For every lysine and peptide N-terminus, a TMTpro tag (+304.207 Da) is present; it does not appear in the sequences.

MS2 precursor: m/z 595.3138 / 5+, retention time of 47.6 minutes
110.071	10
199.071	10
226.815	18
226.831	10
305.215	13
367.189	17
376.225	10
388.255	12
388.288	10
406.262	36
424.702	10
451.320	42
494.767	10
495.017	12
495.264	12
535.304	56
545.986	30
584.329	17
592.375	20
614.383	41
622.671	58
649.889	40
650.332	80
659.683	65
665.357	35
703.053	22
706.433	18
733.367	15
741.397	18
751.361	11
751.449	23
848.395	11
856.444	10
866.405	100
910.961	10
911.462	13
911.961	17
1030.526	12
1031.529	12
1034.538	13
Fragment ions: 110.071 imm(H), 305.215 cleaved tag, 376.225 y3^2, 406.262 b1, 451.320 y1, 535.304 b2, 545.986 y8^3, 584.329 y9^3, 592.375 y4^2, 614.383 y2, 622.671 y10^3, 649.889 y5^2, 650.332 b3, 665.357 y11^3, 703.053 y12^3, 706.433 y6^2, 733.367 b4-H2O, 741.397 y13^3, 751.449 y3, 848.395 b5-H2O, 866.405 b5
Interpretation: TEDTDLQDDSHIDKHYK
ID confidence: 99%
Modifications: only the fixed ones | Formula: C110[13C]21H205N27[15N]6O44 | Precursor error: -0.6 ppm | Backbone bonds with an ion: 15 of 16 | Neutral mass: 2971.533 Da | Order taken from the database: S10-H11

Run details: The sample was digested using trypsin. The data come from Orbitrap Fusion Lumos.